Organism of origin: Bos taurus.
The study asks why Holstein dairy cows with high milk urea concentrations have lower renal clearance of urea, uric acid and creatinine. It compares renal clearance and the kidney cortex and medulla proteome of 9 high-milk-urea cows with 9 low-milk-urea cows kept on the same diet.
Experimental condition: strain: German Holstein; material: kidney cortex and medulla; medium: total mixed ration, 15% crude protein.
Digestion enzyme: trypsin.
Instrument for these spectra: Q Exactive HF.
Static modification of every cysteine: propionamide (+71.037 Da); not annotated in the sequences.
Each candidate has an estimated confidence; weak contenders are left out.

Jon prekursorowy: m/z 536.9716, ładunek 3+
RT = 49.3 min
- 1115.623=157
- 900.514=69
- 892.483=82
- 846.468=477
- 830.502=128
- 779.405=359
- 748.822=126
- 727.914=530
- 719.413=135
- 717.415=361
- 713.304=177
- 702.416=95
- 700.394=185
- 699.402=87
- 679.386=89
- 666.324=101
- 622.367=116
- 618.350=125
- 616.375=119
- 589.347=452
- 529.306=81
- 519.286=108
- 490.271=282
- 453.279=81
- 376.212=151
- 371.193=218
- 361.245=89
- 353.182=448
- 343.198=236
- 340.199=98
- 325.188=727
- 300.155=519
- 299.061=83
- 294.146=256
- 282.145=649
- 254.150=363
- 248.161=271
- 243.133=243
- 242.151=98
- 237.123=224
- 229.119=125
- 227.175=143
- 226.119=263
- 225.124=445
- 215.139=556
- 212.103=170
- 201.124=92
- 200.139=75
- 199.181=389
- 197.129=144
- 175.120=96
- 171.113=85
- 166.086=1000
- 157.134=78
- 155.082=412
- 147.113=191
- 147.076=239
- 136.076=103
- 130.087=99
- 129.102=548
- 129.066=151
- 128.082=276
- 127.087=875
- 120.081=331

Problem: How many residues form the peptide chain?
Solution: Residues: 15.

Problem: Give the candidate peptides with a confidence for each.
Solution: GPPNKGDLLQVEITK
Assignment confidence: 99%

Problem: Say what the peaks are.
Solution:
- a2, 127.087
- y1-H2O, 129.102
- y13²⁺, 727.914
- b2, 155.082
- y6, 717.415
- b8, 779.405
- y2, 248.161
- y1, 147.113
- y6-NH3, 700.394
- y10, 1115.623
- y7, 830.502
- y11²⁺, 622.367
- b7, 666.324
- y1-NH3, 130.087
- int(PNK), 340.199
- y12²⁺, 679.386
- y3, 361.245
- y6-H2O, 699.402
- b9, 892.483

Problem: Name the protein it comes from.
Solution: Rho guanine nucleotide exchange factor 16 (ARHGEF16, A0AAF6DLE6), residues 622 to 636.

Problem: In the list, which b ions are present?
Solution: b2, b7, b8 and b9.

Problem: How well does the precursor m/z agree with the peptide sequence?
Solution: The calculated value is m/z 536.9700, and the resulting error is +2.9 ppm.

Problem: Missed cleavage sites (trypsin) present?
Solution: Missed cleavage count: 1; located after K5.